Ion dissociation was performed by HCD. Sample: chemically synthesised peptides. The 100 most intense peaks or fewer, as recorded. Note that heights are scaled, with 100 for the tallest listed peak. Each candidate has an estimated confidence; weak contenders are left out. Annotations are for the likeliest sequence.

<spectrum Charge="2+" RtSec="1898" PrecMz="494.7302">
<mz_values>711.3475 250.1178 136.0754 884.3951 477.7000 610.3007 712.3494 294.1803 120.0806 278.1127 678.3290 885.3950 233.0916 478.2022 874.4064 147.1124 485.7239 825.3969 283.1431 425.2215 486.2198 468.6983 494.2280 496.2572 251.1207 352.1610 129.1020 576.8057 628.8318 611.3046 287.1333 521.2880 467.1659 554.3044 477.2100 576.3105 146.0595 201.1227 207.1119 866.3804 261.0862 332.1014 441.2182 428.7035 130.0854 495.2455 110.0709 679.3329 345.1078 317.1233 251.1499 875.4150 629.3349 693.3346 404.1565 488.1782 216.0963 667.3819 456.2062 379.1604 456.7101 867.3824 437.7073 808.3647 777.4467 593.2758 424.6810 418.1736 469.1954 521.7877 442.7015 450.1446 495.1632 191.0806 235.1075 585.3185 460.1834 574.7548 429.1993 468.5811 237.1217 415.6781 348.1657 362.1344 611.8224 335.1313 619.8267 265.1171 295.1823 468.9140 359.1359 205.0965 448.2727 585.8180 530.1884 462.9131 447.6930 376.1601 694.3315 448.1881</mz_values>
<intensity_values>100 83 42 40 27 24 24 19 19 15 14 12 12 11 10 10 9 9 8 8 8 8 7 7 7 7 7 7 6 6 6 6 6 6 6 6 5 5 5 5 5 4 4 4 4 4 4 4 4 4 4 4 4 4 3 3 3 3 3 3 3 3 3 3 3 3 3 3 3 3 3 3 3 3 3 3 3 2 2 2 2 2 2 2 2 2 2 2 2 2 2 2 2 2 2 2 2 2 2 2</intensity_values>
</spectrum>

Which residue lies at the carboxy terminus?
K, that is, lysine.

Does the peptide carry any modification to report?
Modifications to report: none.

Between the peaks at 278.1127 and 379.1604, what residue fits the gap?
Here the gap is 101.0477, a match for threonine (T) with its residue mass of 101.0477.

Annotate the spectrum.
{"147.1124": "y1 +K", "294.1803": "y2 +F", "425.2215": "y3 +M", "610.3007": "y5 +NA", "711.3475": "y6 +T", "874.4064": "y7 +Y", "437.7073": "y7++", "278.1127": "b2 +NY", "379.1604": "b3 +T", "129.1020": "y1-H2O", "130.0854": "y1-NH3", "593.2758": "y5-NH3", "693.3346": "y6-H2O", "428.7035": "y7-H2O++", "429.1993": "y7-NH3++", "261.0862": "b2-NH3", "362.1344": "b3-NH3", "250.1178": "a2", "485.7239": "precursor-H2O++", "216.0963": "internal-TN", "237.1217": "internal-YT-CO", "265.1171": "internal-YT", "287.1333": "internal-TNA", "418.1736": "internal-TNAM", "120.0806": "imm. F", "136.0754": "imm. Y", "251.1207": "a2 isotope", "295.1823": "y2 isotope", "611.3046": "y5 isotope", "694.3315": "y6-H2O isotope", "712.3494": "y6 isotope", "875.4150": "y7 isotope"}

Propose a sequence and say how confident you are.
NYTNAMFK
Reliability: very strong, 99%

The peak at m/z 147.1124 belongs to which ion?
At m/z 147.1124 the ion is y1, which denotes the last residue (K), charge 1+.

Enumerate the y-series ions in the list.
y1, y2, y3, y5, y6 and y7.

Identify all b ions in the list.
b2 and b3.